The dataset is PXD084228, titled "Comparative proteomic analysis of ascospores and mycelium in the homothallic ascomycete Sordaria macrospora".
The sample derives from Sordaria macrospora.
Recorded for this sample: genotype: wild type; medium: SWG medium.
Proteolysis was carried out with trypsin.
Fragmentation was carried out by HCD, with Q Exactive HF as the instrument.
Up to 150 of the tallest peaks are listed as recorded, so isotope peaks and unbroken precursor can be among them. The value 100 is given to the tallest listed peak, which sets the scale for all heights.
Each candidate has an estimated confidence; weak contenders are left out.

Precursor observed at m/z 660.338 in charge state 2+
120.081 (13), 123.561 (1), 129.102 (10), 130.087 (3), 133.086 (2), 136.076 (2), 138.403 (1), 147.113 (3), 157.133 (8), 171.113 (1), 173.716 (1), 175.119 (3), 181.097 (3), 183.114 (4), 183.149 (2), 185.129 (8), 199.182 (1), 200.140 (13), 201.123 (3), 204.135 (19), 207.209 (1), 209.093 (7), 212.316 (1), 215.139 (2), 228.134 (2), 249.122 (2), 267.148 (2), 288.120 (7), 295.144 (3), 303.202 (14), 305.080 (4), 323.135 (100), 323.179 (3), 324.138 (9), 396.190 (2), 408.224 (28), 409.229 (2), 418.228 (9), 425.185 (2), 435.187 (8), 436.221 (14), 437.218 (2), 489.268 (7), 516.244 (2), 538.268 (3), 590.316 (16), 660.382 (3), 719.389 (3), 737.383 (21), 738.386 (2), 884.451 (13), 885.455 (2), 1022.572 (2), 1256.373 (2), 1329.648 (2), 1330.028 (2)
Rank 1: (-17.03)-QPNLFFTADVGK (99%)
Formula: C62H90N14O18 | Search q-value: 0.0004 | Protein: UDP-glucose 6-dehydrogenase (SMACR_05625, A0A8S8ZIP9) | Location: 184-195 | Neutral mass: 1318.661 Da
Fragment ions: imm F 120.08 | y1-H2O 129.10 | y1-NH3 130.09 | y1 147.11 | a2 181.10 | internal NL-CO 200.14 | y2 204.14 | b2 209.09 | internal NL 228.13 | internal FT 249.12 | internal TAD 288.12 | a3 295.14 | y3 303.20 | b3 323.14 | b3+i 324.14 | internal FFT 396.19 | a4 408.22 | a4+i 409.23 | y4 418.23 | internal FTAD 435.19 | b4 436.22 | y5 489.27 | y6 590.32 | y7 737.38 | y7+i 738.39 | y8 884.45 | y8+i 885.46